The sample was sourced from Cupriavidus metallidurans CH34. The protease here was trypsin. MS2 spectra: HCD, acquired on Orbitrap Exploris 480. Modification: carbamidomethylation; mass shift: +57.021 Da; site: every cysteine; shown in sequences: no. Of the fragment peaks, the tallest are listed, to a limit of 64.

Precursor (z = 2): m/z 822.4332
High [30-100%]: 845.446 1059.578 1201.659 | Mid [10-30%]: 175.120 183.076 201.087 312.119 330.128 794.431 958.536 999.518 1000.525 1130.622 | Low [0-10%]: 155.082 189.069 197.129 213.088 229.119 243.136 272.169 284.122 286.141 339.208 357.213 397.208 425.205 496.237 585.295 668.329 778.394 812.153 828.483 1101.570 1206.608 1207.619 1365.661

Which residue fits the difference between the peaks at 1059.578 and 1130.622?
Subtraction gives 71.044, which matches the residue mass of alanine (A) (71.037).

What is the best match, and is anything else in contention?
EAEIAATIPQTASVSR
Confidence in the match: 99%
Competing matches: n/a

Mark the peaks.
y8 (845.45); y12 (1201.66); y10 (1059.58); y11 (1130.62); b3 (330.13); b2 (201.09); y1 (175.12); y9 (958.54); b2-18 (183.08); b3-18 (312.12); b6 (585.30); b7-18 (668.33); b5-18 (496.24); internal-EI (243.14); b4-18 (425.21); internal-IAAT (357.21)